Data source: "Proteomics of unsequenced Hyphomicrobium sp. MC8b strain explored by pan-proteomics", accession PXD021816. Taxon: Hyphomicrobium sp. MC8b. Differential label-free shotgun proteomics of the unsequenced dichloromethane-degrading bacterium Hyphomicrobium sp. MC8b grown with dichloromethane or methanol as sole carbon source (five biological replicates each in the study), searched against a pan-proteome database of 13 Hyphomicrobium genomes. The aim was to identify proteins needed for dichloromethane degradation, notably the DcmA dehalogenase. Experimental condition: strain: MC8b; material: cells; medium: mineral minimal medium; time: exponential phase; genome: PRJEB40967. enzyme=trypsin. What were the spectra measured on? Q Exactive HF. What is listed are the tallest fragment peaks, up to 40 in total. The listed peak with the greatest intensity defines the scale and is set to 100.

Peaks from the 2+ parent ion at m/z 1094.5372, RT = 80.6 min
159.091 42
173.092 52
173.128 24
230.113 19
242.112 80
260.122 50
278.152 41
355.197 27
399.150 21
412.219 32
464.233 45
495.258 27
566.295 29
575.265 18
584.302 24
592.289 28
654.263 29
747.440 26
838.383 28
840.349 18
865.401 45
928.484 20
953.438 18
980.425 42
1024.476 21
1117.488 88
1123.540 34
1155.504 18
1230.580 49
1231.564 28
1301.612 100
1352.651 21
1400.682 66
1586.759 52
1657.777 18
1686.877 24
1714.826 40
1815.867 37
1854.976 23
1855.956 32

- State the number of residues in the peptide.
  19 residues.

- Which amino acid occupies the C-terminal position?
  The residue is lysine (K).

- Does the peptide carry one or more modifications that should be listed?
  Yes. Present: carbamidomethylation on C14.

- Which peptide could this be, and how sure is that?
  TASITGAWVALHDC(cam)IQWMK
Posterior probability: 99%
Alternative assignments: n/a

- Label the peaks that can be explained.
  y10 1301.61 | y8 1117.49 | b3-H2O 242.11 | y11 1400.68 | y12 1586.76 | b2 173.09 | b3 260.12 | y9 1230.58 | y3 464.23 | y6 865.40 | y7 980.43 | W immonium 159.09 | y2 278.15 | y14 1714.83 | y15 1815.87 | y4 592.29 | b4-H2O 355.20 | b7-H2O 584.30 | internal TGA 230.11 | y13 1657.78 | y4-NH3 575.27

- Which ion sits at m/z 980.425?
  The signal at m/z 980.425 corresponds to y7, namely the last 7 residues (DCIQWMK), charge 1+.

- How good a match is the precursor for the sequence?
  Expected m/z 1094.5375; deviation -0.3 ppm.